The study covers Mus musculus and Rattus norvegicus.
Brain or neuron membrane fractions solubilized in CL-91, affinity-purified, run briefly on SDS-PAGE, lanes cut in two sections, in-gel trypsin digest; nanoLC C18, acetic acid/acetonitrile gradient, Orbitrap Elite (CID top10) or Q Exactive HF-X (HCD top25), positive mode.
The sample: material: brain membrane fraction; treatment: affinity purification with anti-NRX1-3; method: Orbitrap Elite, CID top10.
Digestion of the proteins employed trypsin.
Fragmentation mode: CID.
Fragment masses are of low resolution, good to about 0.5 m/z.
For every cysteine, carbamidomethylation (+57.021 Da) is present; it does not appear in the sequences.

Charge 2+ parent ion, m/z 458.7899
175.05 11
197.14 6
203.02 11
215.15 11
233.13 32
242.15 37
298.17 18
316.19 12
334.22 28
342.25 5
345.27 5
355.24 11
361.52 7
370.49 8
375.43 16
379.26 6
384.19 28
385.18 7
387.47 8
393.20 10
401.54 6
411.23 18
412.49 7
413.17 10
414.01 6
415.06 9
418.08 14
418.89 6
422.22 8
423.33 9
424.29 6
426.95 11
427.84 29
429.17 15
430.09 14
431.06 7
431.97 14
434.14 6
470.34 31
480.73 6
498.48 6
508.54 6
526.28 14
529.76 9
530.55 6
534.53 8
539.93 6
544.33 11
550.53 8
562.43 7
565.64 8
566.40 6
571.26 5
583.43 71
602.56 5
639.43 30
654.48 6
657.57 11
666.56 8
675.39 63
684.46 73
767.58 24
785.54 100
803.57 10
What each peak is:
215.15: y2-H2O
233.13: y2
242.15: b2
316.19: y3-H2O
334.22: y3
355.24: b3
470.34: b4
544.33: y5-H2O
562.43: y5
583.43: b5
666.56: b6-H2O
675.39: y6
684.46: b6
767.58: b7-H2O
785.54: b7
803.57: y7
First choice: LKLDLTTL 0.99
Modifications: none
Formula: C42H77N9O13
Calculated mass: 915.5641 Da
Precursor error: +1.3 ppm
Bonds covered: 7 of 7
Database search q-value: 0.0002
Neutral mass: 915.565 Da
Stretches of unproven order: none